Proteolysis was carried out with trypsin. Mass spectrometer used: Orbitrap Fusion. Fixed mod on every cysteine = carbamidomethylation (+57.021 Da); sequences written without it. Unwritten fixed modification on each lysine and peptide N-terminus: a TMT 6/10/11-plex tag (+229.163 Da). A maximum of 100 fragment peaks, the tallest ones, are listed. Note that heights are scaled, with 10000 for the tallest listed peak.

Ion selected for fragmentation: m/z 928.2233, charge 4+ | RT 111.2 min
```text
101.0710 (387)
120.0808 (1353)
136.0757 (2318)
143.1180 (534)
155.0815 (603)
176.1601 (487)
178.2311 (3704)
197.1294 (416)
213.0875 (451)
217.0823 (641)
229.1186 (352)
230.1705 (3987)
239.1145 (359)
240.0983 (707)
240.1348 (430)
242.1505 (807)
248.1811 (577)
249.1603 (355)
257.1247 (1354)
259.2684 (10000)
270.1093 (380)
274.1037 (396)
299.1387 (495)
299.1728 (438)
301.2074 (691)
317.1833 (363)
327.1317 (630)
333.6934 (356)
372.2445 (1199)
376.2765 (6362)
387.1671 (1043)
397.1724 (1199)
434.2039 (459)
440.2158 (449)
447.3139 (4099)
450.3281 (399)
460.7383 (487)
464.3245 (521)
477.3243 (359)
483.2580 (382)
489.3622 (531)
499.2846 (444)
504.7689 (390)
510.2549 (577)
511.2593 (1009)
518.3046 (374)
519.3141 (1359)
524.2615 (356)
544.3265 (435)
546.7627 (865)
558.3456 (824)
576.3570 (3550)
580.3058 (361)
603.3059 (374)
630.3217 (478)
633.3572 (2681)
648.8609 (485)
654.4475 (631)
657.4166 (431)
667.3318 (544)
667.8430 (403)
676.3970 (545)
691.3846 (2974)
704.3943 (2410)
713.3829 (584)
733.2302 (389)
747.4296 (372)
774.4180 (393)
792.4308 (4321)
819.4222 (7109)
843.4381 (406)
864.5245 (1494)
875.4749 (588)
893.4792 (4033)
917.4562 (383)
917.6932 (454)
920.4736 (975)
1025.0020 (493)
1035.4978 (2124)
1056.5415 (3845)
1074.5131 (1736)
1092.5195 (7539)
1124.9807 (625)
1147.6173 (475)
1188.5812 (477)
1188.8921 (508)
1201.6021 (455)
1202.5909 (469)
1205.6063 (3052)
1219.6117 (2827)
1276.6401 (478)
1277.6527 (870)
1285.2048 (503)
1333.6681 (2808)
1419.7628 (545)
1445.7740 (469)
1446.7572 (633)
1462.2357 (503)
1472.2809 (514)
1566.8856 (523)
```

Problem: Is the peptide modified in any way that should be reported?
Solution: None.

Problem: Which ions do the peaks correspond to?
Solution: 1092.5195 is b9, 819.4222 is b6, 376.2765 is y1, 792.4308 is y5, 447.3139 is y2, 893.4792 is y6, 230.1705 is whole tag, 1056.5415 is y7, 576.3570 is y3, 1205.6063 is b10, 691.3846 is y4, 1219.6117 is y8, 1333.6681 is b12, 633.3572 is b4, 704.3943 is b5, 136.0757 is immonium Y, 1035.4978 is b8, 1074.5131 is b9-18, 519.3141 is b3, 257.1247 is int(QQ), 120.0808 is immonium F, 372.2445 is b2, 920.4736 is b7, 558.3456 is y3-18, 242.1505 is int(IQ), 301.2074 is b1, 217.0823 is int(DT), 1446.7572 is b13, 875.4749 is y6-18, 676.3970 is a5, 1276.6401 is b11, 1188.5812 is b10-17, 1202.5909 is y8-17, 1445.7740 is y10, 1201.6021 is y8-18, 440.2158 is int(LYY), 299.1728 is int(GIQ), 274.1037 is int(TDG), 774.4180 is y5-18, 101.0710 is immonium Q

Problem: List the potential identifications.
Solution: AAFNADTDGLAGIQQFAGDATLLYYTTDEAK (0.99)